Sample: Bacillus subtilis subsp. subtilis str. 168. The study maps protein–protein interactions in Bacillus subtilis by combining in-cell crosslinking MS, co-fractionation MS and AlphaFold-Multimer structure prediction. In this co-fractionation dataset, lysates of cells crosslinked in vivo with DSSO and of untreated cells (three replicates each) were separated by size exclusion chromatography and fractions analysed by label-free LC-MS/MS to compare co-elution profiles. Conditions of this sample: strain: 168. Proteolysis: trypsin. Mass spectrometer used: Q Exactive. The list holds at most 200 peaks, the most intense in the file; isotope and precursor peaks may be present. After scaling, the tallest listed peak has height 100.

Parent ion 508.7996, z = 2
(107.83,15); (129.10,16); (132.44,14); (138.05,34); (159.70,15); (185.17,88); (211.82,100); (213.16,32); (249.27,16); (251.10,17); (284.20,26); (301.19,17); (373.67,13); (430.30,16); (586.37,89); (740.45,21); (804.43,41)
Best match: VIAM[Oxidation]PSVRK - 90%
Mods: oxidation on M4 | Calculated mass: 1015.5848 Da | Mass error: -0.2 ppm | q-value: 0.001 | Taxon: Bacillus subtilis | Neutral mass: 1015.585 Da | Order not shown by the fragments: V1-I2, P5-K9
Peak assignments:
m/z 129.10: y1-H2O
m/z 185.17: a2
m/z 213.16: b2
m/z 284.20: b3
m/z 586.37: y5
m/z 804.43: y7